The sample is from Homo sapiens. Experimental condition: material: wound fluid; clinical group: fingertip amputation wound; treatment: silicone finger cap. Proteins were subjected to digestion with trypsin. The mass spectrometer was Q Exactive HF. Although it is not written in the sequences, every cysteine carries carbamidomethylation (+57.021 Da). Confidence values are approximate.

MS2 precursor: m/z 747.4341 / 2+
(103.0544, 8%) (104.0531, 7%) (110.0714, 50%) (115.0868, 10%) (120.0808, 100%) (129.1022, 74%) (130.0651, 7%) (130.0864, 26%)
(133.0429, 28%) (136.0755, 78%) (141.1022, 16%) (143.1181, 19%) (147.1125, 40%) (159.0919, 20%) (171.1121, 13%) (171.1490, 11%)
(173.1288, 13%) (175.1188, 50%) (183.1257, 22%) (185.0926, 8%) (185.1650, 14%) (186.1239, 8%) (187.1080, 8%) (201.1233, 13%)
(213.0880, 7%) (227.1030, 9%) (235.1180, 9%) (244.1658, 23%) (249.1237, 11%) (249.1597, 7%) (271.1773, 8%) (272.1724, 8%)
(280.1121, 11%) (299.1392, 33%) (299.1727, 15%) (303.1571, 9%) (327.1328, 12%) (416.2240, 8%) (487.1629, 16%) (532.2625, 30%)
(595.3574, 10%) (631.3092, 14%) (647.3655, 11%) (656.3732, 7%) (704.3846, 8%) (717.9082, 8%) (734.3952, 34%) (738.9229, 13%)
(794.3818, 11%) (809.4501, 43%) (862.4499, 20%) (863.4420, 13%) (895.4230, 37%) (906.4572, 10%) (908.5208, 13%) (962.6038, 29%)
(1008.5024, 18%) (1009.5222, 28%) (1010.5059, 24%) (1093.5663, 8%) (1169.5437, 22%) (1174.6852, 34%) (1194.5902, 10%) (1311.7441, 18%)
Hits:
1) [Delta:H(2)C(2)]-RHPDYSVVLLLR, probability 40%
Assignments: y1 (175.12) | y8 (962.60) | y10 (1174.69) | y11 (1311.74) | y11++ (656.37) | b1 (183.13) | b4 (532.26) | b9 (1093.57) | y2-NH3 (271.18) | y11-H2O++ (647.37) | b2-NH3 (303.16) | p-NH3++ (738.92) | immonium H (110.07) | immonium Y (136.08)